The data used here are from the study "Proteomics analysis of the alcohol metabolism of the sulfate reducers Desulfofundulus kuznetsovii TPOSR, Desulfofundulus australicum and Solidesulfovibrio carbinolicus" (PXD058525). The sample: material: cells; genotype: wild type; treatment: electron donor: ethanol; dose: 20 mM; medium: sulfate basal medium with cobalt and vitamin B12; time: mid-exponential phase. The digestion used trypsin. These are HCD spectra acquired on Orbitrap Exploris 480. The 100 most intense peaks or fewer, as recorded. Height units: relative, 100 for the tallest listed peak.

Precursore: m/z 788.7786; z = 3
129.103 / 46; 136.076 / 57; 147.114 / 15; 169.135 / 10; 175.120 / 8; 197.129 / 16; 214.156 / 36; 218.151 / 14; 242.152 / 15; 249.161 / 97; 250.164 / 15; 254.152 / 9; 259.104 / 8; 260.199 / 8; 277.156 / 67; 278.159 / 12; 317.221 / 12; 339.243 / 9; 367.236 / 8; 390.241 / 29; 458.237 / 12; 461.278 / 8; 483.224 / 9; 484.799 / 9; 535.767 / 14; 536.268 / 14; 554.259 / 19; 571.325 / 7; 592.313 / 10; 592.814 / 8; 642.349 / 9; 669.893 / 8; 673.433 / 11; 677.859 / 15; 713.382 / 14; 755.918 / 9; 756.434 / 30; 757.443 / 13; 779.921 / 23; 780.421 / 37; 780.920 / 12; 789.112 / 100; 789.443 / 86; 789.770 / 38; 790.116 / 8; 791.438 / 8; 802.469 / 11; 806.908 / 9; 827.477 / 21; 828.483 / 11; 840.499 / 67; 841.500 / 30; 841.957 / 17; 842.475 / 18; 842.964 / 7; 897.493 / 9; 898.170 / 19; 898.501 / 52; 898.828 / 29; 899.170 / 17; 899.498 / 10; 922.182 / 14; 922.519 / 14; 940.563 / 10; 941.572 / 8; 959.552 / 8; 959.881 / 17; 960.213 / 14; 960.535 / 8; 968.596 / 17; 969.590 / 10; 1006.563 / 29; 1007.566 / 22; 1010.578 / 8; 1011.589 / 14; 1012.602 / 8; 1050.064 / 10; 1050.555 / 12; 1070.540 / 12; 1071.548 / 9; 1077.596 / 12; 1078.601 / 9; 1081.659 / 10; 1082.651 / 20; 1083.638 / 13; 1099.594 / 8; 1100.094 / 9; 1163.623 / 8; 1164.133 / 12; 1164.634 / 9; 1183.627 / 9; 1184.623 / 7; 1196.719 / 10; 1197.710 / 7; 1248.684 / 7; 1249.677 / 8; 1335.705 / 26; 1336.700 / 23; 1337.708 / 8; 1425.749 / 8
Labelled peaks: y1 at 175.120, y4 at 458.237, y5 at 571.325, y7 at 756.434, y8 at 827.477, y9 at 940.563, y10 at 1011.589, y11 at 1082.651, b11 at 1070.540, b11^2 at 535.767, b12 at 1183.627, b12^2 at 592.313, b19^2 at 897.493, y5-H2O^2 at 277.156, b14-H2O at 1335.705, KLP internal at 339.243, b11^2 iso1 at 536.268, b12^2 iso1 at 592.814, y7 iso1 at 757.443, y8 iso1 at 828.483, y9 iso1 at 941.572, b11 iso1 at 1071.548, b12 iso1 at 1184.623, b14-H2O iso1 at 1336.700, b14-H2O iso2 at 1337.708
Top candidate: LRGEAGQTAADLVAALAGKLPADR
Reliability: 0.90
Alternatives: -
Modifications: none
Calculated mass: 2363.2921 Da
Mass error: +9.2 ppm
Matched intensity: 21%
Bonds covered: 10 of 23
From protein: Triosephosphate isomerase (tpiA, A0A4P6HK28)
Another precursor seems to contribute: QISGNAGFEGSIVVAK (2+), giving y1 at 147.114, y2 at 218.151, b2 at 242.152, y3 at 317.221, y7 at 673.433, y8 at 802.469, y10 at 1006.563, y11 at 1077.596